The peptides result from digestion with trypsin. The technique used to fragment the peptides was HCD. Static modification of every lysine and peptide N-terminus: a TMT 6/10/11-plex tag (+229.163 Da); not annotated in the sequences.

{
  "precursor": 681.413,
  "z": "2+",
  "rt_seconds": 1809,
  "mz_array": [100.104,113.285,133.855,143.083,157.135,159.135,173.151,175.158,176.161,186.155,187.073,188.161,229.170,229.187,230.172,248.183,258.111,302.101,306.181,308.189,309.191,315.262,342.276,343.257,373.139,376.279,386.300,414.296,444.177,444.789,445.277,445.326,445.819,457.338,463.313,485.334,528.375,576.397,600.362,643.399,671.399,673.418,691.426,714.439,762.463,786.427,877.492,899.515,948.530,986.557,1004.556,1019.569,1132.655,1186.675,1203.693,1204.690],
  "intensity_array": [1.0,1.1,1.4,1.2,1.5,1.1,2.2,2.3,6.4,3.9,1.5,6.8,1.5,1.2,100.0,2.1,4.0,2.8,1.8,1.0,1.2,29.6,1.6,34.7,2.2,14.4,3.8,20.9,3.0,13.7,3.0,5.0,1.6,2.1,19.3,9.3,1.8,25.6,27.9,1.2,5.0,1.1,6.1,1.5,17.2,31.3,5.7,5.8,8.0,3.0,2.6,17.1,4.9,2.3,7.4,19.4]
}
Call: IAADADISK (prob. 99%)
Formula: C54[13C]8H106N12[15N]2O19
Bonds covered: 8 of 8
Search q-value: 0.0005
Precursor neutral mass: 1360.811 Da
Order not fixed by the main ion series: none
Labelled peaks:
143.083	AA internal
187.073	AD internal
230.172	intact tag
258.111	AAD internal
302.101	DAD internal
315.262	a1
343.257	b1
373.139	ADAD internal
376.279	y1
386.300	a2
414.296	b2
457.338	a3
463.313	y2
485.334	b3
576.397	y3
600.362	b4
671.399	b5
673.418	y4-H2O
691.426	y4
762.463	y5
786.427	b6
877.492	y6
899.515	b7
948.530	y7
1019.569	y8